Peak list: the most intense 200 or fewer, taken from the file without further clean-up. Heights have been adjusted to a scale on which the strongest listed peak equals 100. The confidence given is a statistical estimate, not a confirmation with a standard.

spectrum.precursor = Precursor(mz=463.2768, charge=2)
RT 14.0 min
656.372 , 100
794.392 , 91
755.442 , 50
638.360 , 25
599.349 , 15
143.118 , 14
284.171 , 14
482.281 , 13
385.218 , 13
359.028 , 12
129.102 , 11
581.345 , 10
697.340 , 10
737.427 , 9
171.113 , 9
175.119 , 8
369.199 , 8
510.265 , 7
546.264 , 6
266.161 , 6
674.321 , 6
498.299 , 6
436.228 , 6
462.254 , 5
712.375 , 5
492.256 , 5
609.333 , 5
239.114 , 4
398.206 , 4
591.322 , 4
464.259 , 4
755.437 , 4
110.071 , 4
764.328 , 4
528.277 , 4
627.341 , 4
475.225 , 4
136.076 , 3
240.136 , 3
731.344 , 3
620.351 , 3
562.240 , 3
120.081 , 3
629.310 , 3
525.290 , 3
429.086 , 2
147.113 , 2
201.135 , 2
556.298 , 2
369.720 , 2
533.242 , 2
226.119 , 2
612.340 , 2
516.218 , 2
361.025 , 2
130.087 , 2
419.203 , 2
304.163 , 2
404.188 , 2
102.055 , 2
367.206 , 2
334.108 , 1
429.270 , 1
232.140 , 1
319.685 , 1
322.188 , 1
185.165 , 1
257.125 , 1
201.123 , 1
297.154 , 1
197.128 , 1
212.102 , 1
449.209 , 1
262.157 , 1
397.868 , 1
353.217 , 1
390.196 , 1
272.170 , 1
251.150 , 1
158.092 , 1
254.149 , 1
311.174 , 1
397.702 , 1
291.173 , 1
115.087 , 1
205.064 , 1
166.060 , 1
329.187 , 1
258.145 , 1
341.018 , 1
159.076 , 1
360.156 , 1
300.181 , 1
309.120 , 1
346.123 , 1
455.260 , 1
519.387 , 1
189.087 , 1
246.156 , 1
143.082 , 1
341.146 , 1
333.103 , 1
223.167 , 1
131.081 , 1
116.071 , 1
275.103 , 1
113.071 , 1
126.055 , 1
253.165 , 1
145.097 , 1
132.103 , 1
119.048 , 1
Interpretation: GLVGTLTHK
Estimated confidence: very strong, 99%
Modified residues: none; Cleavages seen: 7 of 8; Residues the ladder does not order: G1-L2
Peak assignments: imm. H (110.071); y(1)-H2O (129.102); y(1)-NH3 (130.087); int GT-CO (131.081); a(2) (143.118); y(1) (147.113); int GT (159.076); b(2) (171.113); int TH (239.114); int VGT-H2O (240.136); int VGT (258.145); y(2)-H2O (266.161); y(2) (284.171); y(5)-H2O 2+ (291.173); y(5) 2+ (300.181); y(6)-H2O 2+ (319.685); y(3)-H2O (367.206); y(3) (385.218); y(4) (498.299); y(5)-H2O (581.345); y(5) (599.349); y(6)-H2O (638.360); y(6) (656.372); y(7)-H2O (737.427); y(7) (755.442)

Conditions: The sample analysed here came from Chlamydomonas reinhardtii. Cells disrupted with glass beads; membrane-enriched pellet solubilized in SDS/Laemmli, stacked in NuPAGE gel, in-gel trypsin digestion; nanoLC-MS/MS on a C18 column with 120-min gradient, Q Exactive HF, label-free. Sample conditions: material: cells, membrane-enriched pellet; treatment: UV-B; time: 16 h; medium: High Salt Medium. The proteins were cleaved with trypsin. Instrument | Q Exactive HF.